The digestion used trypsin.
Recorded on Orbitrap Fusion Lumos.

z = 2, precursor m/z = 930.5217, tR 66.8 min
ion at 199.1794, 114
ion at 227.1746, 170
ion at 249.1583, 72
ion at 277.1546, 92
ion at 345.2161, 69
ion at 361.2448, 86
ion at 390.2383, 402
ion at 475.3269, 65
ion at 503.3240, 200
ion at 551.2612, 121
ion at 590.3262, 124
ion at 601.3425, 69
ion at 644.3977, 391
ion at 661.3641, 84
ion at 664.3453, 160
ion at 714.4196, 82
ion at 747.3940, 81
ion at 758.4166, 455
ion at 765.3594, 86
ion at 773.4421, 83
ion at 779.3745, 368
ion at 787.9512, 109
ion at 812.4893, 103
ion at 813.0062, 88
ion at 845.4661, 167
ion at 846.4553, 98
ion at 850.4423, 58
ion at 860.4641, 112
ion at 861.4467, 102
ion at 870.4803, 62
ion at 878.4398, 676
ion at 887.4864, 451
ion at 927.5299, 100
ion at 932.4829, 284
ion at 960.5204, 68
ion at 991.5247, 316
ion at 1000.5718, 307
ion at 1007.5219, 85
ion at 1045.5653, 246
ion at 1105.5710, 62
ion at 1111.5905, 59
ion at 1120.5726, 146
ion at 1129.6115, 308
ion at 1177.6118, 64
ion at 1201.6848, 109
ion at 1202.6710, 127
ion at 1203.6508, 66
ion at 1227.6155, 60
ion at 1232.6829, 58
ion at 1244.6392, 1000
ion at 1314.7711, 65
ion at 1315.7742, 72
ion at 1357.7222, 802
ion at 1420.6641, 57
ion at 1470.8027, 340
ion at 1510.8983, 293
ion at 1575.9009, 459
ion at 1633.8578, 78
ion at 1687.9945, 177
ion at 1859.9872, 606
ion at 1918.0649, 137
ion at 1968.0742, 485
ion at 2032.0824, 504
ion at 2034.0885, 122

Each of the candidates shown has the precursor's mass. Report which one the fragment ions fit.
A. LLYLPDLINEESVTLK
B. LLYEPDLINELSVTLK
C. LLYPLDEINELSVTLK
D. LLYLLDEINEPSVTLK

LLYLLDEINEPSVTLK, option D. Count of matched b and y ions: 7 for A, 5 for B, 5 for C and 13 for D.

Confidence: near certain
Peak assignments: y11 at 1244.6392, y12 at 1357.7222, y8 at 887.4864, b3 at 390.2383, y6 at 644.3977, y13 at 1470.8027, y10 at 1129.6115, y9 at 1000.5718, b4 at 503.3240, b2 at 227.1746, a2 at 199.1794, y3 at 361.2448, y7 at 773.4421, y14 at 1633.8578, a4 at 475.3269, y11-NH3 at 1227.6155, y10-H2O at 1111.5905